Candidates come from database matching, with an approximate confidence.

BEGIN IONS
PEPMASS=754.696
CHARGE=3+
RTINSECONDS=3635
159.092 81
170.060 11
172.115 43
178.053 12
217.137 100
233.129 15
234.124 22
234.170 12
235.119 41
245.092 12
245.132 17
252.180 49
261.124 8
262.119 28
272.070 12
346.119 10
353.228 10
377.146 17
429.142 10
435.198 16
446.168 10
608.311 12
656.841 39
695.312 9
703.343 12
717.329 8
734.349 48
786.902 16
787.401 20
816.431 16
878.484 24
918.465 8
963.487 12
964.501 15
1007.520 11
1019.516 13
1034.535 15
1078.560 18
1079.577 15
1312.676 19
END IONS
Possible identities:
* MLWGSDPYPHAEPQQATTPK(+8.01), probability 90%
Modified residues: a heavy SILAC label on K20
Monoisotopic mass: 2261.0667 Da
Explained intensity: 61%
Backbone bonds with an ion: 9 of 19
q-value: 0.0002
Taxon: Homo sapiens
Precursor neutral mass: 2261.066 Da
Peak identities:
  159.092 imm. W
  217.137 a2
  233.129 int(PY-CO)
  234.170 y2-H2O
  235.119 int(PH)
  245.132 b2
  252.180 y2
  261.124 int(PY)
  353.228 y3
  435.198 int(PHAE)
  446.168 int(WGSD)
  608.311 y11++
  656.841 y12++
  695.312 int(PYPHAE)
  786.902 y14++
  787.401 y14++ iso1
  878.484 y8
  1007.520 y9
  1078.560 y10
  1312.676 y12

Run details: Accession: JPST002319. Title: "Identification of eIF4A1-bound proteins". In terms of species, the sample is from Homo sapiens. Sample conditions: strain: HEK293; material: cells; extract: streptavidin pulldown; silac mix: light naive cells vs heavy SBP-tagged eIF4A1-expressing cells. The protein sample was treated with trypsin for digestion. For these measurements the instrument was Q Exactive.